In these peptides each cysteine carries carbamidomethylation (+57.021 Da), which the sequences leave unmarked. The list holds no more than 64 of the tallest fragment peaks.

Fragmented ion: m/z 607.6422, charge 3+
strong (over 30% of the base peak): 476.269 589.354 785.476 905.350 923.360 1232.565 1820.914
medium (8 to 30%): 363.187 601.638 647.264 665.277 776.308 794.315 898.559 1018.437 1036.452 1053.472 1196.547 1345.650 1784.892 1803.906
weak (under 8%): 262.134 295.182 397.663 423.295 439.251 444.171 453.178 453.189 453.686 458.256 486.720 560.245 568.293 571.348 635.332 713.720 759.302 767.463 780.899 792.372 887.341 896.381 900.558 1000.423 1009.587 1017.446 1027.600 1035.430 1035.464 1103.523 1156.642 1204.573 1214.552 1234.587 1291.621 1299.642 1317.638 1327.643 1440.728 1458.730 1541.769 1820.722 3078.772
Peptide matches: unidentified
Neutral mass: 1819.905 Da

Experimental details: The sample was prepared from Mus musculus. Experimental condition: material: kidney. Digestion was done with trypsin. Recorded on timsTOF Pro. The peak lists were processed by MaxQuant, which moves fragments of known charge to their 1+ m/z.